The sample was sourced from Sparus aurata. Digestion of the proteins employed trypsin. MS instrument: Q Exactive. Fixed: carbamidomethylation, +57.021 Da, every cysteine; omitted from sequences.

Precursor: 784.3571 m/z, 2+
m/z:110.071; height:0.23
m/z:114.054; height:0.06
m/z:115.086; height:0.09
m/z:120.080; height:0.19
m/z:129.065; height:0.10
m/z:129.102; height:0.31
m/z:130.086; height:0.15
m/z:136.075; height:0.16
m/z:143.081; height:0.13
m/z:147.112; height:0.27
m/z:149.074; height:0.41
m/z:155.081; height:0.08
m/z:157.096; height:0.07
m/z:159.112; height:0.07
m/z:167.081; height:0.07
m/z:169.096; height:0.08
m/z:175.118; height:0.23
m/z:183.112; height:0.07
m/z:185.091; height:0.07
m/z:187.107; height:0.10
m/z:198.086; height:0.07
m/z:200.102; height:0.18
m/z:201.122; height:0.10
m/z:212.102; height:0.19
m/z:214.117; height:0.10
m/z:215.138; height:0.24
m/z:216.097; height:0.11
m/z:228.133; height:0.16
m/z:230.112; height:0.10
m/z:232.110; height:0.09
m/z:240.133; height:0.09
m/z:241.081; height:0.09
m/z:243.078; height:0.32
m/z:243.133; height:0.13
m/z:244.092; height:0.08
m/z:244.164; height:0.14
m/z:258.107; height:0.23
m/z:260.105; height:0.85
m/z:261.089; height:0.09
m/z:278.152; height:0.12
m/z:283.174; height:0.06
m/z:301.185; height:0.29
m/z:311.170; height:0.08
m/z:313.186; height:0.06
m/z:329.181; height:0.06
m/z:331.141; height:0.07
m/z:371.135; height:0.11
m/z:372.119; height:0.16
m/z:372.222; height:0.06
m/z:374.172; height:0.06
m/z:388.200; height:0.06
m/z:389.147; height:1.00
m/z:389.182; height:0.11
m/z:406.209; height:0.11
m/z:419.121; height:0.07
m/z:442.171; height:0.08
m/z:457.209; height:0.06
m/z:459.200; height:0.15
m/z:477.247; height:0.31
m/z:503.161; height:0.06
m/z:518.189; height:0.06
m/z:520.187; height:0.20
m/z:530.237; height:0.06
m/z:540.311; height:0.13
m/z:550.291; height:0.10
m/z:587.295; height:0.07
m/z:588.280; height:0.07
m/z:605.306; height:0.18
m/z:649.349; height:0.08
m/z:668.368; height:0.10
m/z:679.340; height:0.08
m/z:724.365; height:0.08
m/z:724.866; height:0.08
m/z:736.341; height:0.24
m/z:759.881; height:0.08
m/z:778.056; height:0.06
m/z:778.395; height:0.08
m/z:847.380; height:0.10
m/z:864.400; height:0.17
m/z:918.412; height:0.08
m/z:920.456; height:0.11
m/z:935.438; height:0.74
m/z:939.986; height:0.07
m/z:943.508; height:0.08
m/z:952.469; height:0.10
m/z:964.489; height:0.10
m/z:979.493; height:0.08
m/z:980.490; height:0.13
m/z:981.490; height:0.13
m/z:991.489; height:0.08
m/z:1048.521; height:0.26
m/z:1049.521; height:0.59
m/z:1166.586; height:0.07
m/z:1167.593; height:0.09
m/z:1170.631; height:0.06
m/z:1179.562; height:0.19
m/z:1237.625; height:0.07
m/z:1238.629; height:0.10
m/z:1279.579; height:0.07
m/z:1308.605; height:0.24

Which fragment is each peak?
- y1-H2O, 129.102
- y1-NH3, 130.086
- y1, 147.112
- internal AQ, 200.102
- internal QE-CO, 230.112
- a2, 232.110
- b2-NH3, 243.078
- internal QE, 258.107
- b2, 260.105
- internal EM, 261.089
- y2, 278.152
- internal IAQ, 313.186
- internal AQM, 331.141
- b3-H2O, 371.135
- b3-NH3, 372.119
- internal EMI, 374.172
- y3-H2O, 388.200
- b3, 389.147
- y3-NH3, 389.182
- y3, 406.209
- internal AQMQ, 459.200
- y4, 477.247
- b4-NH3, 503.161
- b4, 520.187
- y5-NH3, 588.280
- y5, 605.306
- y6, 736.341
- y7-NH3, 847.380
- y7, 864.400
- y8-NH3, 918.412
- y8, 935.438
- y9, 1048.521
- y10, 1179.562
- y11, 1308.605

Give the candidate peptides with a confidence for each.
MQEMIAQMQAQMK (confidence 0.99)

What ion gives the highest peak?
Identity of m/z 389.147: b3 - the first 3 residues (MQE), charge 1+.

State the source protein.
Zgc:63587 (zgc:63587, A0A671TJX2), residues 331 to 343.

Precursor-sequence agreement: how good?
-1.9 ppm, based on a calculated m/z of 784.3586.

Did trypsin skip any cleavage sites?
None.